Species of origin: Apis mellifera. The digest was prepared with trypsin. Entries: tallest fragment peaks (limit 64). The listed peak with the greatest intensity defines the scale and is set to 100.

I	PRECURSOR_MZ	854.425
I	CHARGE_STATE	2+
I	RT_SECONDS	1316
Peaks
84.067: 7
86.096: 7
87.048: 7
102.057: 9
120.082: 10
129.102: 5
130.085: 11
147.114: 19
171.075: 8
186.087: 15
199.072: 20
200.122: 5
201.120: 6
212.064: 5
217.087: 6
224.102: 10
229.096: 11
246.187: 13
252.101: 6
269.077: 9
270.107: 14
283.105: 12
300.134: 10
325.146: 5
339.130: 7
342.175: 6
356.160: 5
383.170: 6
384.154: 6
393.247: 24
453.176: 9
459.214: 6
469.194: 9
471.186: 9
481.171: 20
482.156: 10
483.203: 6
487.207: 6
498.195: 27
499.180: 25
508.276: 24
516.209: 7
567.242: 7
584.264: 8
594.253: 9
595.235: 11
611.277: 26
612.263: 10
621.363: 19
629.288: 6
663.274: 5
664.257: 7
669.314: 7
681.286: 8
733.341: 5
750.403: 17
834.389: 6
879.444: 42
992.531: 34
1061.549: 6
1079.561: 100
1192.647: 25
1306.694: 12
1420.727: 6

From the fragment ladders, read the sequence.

For precursor m/z 854.425 and charge 2+: neutral mass 1706.835 Da.

The y-ion series, read from the C-terminus, with a start of 19.018 (water plus a proton):
y1 147.114: +128.096 = K
y3 393.247: +246.133 = a gap that could be F + V
y4 508.276: +115.029 = D
y5 621.363: +113.087 = L/I
y6 750.403: +129.040 = E
y7 879.444: +129.041 = E
y8 992.531: +113.087 = L/I
y9 1079.561: +87.030 = S
y10 1192.647: +113.086 = L/I
y11 1306.694: +114.047 = N
y12 1420.727: +114.033 = N
Last y ion to whole peptide (MH+): 287.12 = a gap that could be T + W

b series | from N-terminus | start H+ (1.007):
b2 217.087: +216.080 = a gap that could be C + L/I, or D + T, or E + S
b(n) 516.209: +299.122 = a stretch of undetermined residues
b(n) 629.288: +113.079 = L/I

From b 217.087, y 1420.727 and the neutral mass: 71.04 = A

What the steps support is <gap 216.080>ANNLSLEELD<gap 246.133>K; they leave the rest open. L is written for L/I.

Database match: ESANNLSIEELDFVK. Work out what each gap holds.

Gap 216.080 -> ES (216.075)
Gap 246.133 -> FV (246.137)
Calculated mass 1706.836 Da; observed 1706.835 Da.

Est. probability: 0.99
Peak annotations: 86.096 immonium L/I | 102.057 a_1+ | 120.082 immonium F | 129.102 y_1-H2O+ | 130.085 y_1-NH3+ | 147.114 y_1+ | 186.087 int AN | 199.072 b_2-H2O+ | 201.120 int LS | 217.087 b_2+ | 229.096 int NN | 270.107 b_3-H2O+ | 300.134 int ANN | 342.175 int NNL | 384.154 b_4-H2O+ | 393.247 y_3+ | 459.214 int SIEE | 487.207 int EELD | 498.195 b_5-H2O+ | 499.180 b_5-NH3+ | 508.276 y_4+ | 516.209 b_5+ | 611.277 b_6-H2O+ | 612.263 b_6-NH3+ | 621.363 y_5+ | 629.288 b_6+ | 750.403 y_6+ | 879.444 y_7+ | 992.531 y_8+ | 1061.549 y_9-H2O+ | 1079.561 y_9+ | 1192.647 y_10+ | 1306.694 y_11+ | 1420.727 y_12+